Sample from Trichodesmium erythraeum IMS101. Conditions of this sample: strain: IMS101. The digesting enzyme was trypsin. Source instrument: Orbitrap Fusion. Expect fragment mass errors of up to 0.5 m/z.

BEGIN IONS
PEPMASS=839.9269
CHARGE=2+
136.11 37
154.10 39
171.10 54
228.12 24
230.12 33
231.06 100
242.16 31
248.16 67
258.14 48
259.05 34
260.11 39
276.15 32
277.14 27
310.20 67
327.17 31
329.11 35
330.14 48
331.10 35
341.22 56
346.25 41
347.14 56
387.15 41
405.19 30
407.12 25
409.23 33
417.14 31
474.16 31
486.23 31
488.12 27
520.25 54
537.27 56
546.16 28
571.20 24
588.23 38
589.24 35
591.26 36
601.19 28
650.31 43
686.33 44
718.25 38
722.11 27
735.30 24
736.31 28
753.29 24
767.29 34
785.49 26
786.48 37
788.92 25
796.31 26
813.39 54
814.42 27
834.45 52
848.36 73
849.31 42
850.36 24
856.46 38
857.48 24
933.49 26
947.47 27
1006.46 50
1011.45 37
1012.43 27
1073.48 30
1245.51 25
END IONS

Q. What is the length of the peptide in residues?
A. 14 residues.

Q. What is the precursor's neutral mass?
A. (m/z − 1.00728) × 2 = 1677.839 Da.

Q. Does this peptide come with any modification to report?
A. No, there is none to report.

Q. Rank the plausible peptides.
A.
#1 QFASGDFLYLQVYK (confidence 99%)

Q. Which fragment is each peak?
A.
136.11  immonium Y
248.16  a2
258.14  b2-H2O
276.15  b2
310.20  y2
329.11  b3-H2O
330.14  b3-NH3
347.14  b3
409.23  y3
417.14  b4-NH3
474.16  b5-NH3
537.27  y4
588.23  b6-H2O
650.31  y5
735.30  b7-H2O
736.31  b7-NH3
753.29  b7
796.31  y6-NH3
813.39  y6
814.42  y6 13C
848.36  b8-H2O
849.31  b8-H2O 13C
1011.45  b9-H2O
1073.48  y8
1245.51  y10

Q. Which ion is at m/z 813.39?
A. Ion: y6. m/z: 813.39. Corresponds to the last 6 residues (YLQVYK), charge 1+.